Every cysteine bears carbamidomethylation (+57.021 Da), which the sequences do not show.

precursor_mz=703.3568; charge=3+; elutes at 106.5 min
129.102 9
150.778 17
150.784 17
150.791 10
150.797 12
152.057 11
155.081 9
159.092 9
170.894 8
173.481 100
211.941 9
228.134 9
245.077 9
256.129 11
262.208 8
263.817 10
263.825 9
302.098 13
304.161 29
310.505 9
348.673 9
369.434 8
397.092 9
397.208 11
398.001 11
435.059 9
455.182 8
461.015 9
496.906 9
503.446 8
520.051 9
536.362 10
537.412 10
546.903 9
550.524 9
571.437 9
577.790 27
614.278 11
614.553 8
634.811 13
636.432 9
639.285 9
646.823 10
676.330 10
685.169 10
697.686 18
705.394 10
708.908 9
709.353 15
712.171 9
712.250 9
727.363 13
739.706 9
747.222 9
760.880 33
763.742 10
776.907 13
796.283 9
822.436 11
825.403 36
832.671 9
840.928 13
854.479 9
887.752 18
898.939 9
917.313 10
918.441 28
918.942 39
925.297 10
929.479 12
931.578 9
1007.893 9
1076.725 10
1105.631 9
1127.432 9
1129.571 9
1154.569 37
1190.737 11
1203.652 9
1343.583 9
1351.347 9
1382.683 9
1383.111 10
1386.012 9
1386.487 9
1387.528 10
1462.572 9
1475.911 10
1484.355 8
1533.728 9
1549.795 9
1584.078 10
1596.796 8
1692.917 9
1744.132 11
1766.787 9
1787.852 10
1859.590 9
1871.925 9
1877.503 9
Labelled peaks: 1154.569 = y9 | 577.790 = y9²⁺ | 634.811 = y10²⁺ | 840.928 = y14²⁺ | 614.278 = b6 | 727.363 = b7 | 129.102 = y1-H2O | 709.353 = b7-H2O | 822.436 = b8-H2O | 697.686 = precursor-NH3³⁺
Proposed peptide: QALDEGLLNPEDYDFIKK [high]
Formula: C95H146N22O32 | Monoisotopic mass: 2107.0474 Da | Intensity explained: 13% | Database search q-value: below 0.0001 | Neutral mass: 2107.049 Da

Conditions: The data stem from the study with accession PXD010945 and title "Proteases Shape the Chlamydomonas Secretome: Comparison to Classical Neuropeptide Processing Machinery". The biological source of the sample is Chlamydomonas reinhardtii. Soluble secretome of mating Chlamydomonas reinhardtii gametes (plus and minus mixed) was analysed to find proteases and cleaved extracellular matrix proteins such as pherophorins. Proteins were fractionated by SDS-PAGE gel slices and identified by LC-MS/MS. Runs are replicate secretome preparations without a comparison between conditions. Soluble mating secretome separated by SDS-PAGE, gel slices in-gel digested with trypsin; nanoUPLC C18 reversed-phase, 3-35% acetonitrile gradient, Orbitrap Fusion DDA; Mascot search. Digestion: trypsin. Fragmentation was carried out by HCD, with Orbitrap Fusion as the instrument.